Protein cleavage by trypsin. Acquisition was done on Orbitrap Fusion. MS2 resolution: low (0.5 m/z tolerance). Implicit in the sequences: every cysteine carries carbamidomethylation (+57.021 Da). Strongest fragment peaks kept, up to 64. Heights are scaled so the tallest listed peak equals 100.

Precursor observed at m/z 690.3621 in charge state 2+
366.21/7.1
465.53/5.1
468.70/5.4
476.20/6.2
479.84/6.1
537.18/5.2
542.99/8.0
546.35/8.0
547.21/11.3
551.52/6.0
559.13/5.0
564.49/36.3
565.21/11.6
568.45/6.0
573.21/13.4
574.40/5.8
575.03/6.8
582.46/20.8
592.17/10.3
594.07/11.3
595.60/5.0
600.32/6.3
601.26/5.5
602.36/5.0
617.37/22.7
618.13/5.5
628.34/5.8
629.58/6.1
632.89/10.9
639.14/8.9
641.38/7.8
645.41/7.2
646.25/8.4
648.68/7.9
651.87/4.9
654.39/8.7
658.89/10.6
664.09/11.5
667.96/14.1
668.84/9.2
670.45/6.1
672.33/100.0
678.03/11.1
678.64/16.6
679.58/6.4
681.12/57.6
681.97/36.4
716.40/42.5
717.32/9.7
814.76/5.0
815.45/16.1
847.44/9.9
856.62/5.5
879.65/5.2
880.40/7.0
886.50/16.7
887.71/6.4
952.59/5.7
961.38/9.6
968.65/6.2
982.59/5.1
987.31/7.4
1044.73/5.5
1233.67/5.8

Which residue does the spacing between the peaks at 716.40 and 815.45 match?
The residue mass of valine (V) is 99.07, which matches the gap of 99.05.

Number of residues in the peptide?
It contains 13 residues.

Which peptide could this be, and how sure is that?
FSTGTAVVNEQVK [0.99]

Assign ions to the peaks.
617.37 (y5) | 716.40 (y6) | 815.45 (y7) | 886.50 (y8) | 573.21 (y11++) | 565.21 (b6) | 1233.67 (b12) | 600.32 (y5-NH3) | 564.49 (y11-H2O++) | 476.20 (b5-H2O) | 547.21 (b6-H2O) | 646.25 (b7-H2O) | 681.12 (precursor-H2O++) | 717.32 (y6 iso1)

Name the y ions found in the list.
y5, y6, y7, y8 and y11.